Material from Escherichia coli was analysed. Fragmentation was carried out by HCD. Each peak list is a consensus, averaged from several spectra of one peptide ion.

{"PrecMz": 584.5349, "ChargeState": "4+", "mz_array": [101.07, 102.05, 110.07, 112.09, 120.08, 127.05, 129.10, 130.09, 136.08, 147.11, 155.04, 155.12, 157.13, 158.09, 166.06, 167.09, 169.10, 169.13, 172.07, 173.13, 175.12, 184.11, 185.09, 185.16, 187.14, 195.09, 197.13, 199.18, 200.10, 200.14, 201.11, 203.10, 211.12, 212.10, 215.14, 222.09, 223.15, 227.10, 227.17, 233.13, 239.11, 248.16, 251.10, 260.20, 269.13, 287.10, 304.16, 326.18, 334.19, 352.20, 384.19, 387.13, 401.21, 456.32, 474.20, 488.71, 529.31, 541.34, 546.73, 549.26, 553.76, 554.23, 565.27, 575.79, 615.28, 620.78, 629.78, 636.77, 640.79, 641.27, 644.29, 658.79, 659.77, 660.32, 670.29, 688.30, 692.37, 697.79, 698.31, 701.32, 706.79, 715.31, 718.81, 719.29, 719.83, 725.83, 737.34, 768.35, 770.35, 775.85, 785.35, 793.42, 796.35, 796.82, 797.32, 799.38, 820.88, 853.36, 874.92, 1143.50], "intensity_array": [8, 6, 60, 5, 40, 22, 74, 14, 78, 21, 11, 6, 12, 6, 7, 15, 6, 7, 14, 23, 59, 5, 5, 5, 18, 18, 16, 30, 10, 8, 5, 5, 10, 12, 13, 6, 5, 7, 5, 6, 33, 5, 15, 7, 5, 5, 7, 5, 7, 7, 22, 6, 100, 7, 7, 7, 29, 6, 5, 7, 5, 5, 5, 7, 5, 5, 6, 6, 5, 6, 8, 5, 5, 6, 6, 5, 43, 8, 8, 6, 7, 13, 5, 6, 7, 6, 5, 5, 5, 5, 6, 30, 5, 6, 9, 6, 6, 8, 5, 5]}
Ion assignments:
y1 +R: 175.12
y2 +E: 304.16
y3 +P: 401.21
y3^2+: 201.11
y4 +K: 529.31
y5 +Y: 692.37
y6 +T: 793.42
b2 +GN: 172.07
b3 +D: 287.10
y1-NH3: 158.09
y3-NH3: 384.19
b2-NH3: 155.04
imm E: 102.05
imm R-NH3: 112.09
imm Y: 136.08
Interpretation: GNDYSILNTVSENLTYKPER plus a sodium ion in place of a proton (+21.982 Da), site not determined (confidence 0.90)
From protein: Argininosuccinate synthase (argG, P0A6E4)
Position in protein: 367-386
Protein's organism: Escherichia coli